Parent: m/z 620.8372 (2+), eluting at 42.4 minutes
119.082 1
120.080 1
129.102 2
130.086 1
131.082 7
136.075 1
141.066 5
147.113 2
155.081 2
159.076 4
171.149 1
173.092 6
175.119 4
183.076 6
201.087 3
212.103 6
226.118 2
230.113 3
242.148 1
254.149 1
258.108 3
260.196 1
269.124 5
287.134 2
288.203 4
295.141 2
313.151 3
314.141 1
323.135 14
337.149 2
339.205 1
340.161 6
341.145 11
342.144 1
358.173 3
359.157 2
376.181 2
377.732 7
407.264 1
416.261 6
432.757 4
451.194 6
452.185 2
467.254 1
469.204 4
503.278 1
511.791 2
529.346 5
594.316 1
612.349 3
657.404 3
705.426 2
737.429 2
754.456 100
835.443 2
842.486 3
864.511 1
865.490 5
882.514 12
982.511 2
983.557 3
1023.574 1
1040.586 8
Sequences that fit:
1) EAGTQPQLQIR | 99%
Molecular formula: C52H89N17O18
Monoisotopic mass: 1239.6571 Da
Error: +2.2 ppm
Share of listed intensity explained: 68%
Backbone bonds with an ion: 9 of 10
From protein: Hypoxia up-regulated protein 1 (Hyou1, Q63617)
Measured neutral mass: 1239.660 Da
Order not fixed by the main ion series: E1-A2
Ions assigned:
| m/z | ion |
|---|---|
| 754.456 | y6 |
| 882.514 | y7 |
| 341.145 | b4-H2O |
| 1040.586 | y9 |
| 377.732 | y6 2+ |
| 183.076 | b2-H2O |
| 416.261 | y3 |
| 173.092 | a2 |
| 529.346 | y4 |
| 269.124 | internal-GTQ-H2O |
| 865.490 | y7-NH3 |
| 469.204 | b5-H2O |
| 175.119 | y1 |
| 288.203 | y2 |
| 358.173 | internal-AGTQ |
| 230.113 | a3 |
| 657.404 | y5 |
| 258.108 | b3 |
| 983.557 | y8 |
| 201.087 | b2 |
| 737.429 | y6-NH3 |
| 359.157 | b4 |
| 287.134 | internal-GTQ |
| 511.791 | y9-H2O 2+ |
| 226.118 | internal-QP |
| 339.205 | internal-PQL |
| 242.148 | internal-QL |
Further peaks fit a co-eluting peptide: GTLQHAQVFLK [z=2] - y1 147.113, b2 159.076, y2 260.196, y3 407.264, y6 705.426, b8 835.443, y7 842.486, b9 982.511

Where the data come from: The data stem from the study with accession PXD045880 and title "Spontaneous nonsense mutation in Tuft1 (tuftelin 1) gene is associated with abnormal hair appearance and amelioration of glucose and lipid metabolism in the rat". Sample source (organism): Rattus norvegicus. Conditions of this sample: strain: BXH6 recombinant inbred; material: liver; genotype: wild type. Peptides were produced with trypsin as the protease. How were the spectra acquired? On Orbitrap Exploris 480, using HCD.